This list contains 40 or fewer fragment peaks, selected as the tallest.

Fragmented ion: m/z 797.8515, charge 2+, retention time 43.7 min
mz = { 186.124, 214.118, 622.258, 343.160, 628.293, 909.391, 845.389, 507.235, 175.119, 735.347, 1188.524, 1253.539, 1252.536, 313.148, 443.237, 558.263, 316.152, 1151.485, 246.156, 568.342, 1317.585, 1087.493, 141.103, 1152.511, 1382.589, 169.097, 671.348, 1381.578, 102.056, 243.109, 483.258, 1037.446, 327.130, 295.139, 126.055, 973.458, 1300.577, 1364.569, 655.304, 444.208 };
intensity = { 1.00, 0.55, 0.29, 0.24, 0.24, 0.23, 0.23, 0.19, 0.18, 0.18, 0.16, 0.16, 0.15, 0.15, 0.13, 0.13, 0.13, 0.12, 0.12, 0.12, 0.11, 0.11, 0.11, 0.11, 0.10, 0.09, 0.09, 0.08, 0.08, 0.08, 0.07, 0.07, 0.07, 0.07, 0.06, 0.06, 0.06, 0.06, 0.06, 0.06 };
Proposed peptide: NVETNQC(pam)LDNM(ox)AR 90%
Modified residues: propionamide on C7 and oxidation on M11
Chemical formula: C61H103N21O25S2
Theoretical neutral mass: 1593.6875 Da
Explained intensity: 75%
Bond coverage: 10 of 12
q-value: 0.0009
Protein: Polypeptide N-acetylgalactosaminyltransferase 1 (Galnt1, O08912)
Protein's organism: Mus musculus
Labelled peaks: a2 at 186.124 | b2 at 214.118 | y5 at 622.258 | b3 at 343.160 | y7 at 909.391 | y7-CH4SO at 845.389 | y4 at 507.235 | y1 at 175.119 | y6 at 735.347 | y10 13C at 1253.539 | y10 at 1252.536 | y4-CH4SO at 443.237 | y5-CH4SO at 558.263 | y9 at 1151.485 | y2 at 246.156 | y11-CH4SO at 1317.585 | y9-CH4SO at 1087.493 | y11 13C at 1382.589 | y6-CH4SO at 671.348 | y11 at 1381.578 | E immonium at 102.056 | internal NQ at 243.109 | y8 at 1037.446 | y11-NH3 at 1364.569 | b4 at 444.208

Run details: The material is from Mus musculus. Recorded for this sample: genotype: wild type; material: intestine; extract: integral membrane fraction (carbonate-extracted); time: adult. The proteins were cleaved with trypsin.